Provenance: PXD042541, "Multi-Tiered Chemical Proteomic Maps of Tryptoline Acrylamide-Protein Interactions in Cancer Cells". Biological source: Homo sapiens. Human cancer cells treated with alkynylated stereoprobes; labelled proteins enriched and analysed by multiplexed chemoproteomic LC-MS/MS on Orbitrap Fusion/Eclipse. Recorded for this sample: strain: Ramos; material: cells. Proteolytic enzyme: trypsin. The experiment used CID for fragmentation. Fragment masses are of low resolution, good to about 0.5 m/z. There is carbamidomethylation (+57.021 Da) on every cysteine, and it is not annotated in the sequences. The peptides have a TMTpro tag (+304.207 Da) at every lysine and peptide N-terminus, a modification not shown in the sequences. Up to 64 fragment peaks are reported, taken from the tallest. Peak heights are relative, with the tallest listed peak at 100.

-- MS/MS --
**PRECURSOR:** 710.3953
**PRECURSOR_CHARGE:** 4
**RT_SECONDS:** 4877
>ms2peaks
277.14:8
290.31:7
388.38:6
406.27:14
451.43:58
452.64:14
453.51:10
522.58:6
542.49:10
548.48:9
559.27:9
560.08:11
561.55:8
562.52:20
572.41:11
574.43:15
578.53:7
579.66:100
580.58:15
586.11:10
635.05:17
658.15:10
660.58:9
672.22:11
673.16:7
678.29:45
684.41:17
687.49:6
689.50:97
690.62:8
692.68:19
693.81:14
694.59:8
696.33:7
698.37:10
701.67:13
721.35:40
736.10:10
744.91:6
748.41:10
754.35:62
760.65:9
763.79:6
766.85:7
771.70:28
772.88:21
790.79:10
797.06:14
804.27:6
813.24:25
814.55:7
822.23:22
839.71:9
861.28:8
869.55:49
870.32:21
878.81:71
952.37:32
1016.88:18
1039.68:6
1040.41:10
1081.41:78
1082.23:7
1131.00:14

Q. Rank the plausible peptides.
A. HLTTLTNQEQATIFEEVQK - 99%

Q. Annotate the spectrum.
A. 290.31 y2++, 451.43 y1, 542.49 y6++, 579.66 y2, 580.58 y2 M+1, 672.22 b9++, 678.29 y3, 736.10 b10++, 771.70 b11++, 822.23 b12++, 869.55 b13-H2O++, 878.81 b13++, 952.37 b14++, 1016.88 b15++, 1081.41 b16++, 1131.00 b17++

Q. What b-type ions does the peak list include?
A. b9, b10, b11, b12, b13, b14, b15, b16 and b17.

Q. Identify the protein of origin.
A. TBC1 domain family member 1 (TBC1D1, Q86TI0), residues 417 to 435.

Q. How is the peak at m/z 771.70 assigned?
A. Ion b11++ is the peak at m/z 771.70: the first 11 residues (HLTTLTNQEQA), charge 2+.

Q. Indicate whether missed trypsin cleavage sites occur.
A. It has none.